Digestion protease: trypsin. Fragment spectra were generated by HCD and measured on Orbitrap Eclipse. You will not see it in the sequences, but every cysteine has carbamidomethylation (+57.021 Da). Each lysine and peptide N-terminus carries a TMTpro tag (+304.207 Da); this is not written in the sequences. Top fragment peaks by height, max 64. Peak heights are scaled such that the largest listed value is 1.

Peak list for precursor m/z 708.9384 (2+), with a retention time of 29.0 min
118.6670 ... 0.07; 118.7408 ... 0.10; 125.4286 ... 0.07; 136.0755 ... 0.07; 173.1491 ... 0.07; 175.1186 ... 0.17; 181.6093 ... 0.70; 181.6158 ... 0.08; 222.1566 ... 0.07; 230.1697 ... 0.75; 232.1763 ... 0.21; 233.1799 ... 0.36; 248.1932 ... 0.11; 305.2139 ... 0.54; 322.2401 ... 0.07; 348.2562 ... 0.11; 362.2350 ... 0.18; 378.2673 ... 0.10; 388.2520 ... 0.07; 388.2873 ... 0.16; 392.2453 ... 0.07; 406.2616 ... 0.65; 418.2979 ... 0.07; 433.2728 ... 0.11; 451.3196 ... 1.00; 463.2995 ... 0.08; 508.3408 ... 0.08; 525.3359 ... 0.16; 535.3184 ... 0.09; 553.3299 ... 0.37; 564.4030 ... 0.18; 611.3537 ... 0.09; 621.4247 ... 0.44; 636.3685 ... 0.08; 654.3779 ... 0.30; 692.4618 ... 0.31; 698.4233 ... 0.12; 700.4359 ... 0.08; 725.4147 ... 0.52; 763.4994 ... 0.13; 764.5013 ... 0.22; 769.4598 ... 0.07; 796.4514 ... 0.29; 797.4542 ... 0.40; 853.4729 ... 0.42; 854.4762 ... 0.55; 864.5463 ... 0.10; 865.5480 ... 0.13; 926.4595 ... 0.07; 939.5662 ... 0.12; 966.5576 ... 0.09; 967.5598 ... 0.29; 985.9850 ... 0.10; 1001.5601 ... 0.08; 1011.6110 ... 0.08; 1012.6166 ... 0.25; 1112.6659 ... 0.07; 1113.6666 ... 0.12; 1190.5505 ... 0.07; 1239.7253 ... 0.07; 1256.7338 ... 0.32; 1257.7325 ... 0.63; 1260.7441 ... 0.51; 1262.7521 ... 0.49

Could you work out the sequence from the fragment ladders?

The precursor appears at m/z 708.9384 with charge 2+; its neutral mass is 1415.862 Da.

y ions: C-terminus first, starting mass water plus a proton (19.018):
y1 451.3196: +432.3018 = K(+304.21)
y2 564.4030: +113.0834 = L/I
y3 621.4247: +57.0217 = G
y4 692.4618: +71.0371 = A
y5 763.4994: +71.0376 = A
y6 864.5463: +101.0469 = T
y7 1011.6110: +147.0647 = F
End of the y ladder to MH+: 405.26 = T with the terminal +304.21

Stepping through the b ions from the N-terminus, beginning from a proton (1.007):
b1 406.2616: +405.2543 = T with the terminal +304.21
b2 553.3299: +147.0683 = F
b3 654.3779: +101.0480 = T
b4 725.4147: +71.0368 = A
b5 796.4514: +71.0367 = A
b6 853.4729: +57.0215 = G
b7 966.5576: +113.0847 = L/I
Final b -> MH+ less water: 432.30 = K(+304.21)

Calculated mass 1415.863 Da; matched peptide TFTAAGIK. The ladders do not distinguish L from I.

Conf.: very high, 99%
Matched peaks: 305.21: cleaved tag, 378.27: a1, 406.26: b1, 451.32: y1, 525.34: a2, 535.32: b2-18, 553.33: b2, 564.40: y2, 621.42: y3, 636.37: b3-18, 654.38: b3, 692.46: y4, 725.41: b4, 763.50: y5, 796.45: b5, 853.47: b6, 864.55: y6, 966.56: b7, 1011.61: y7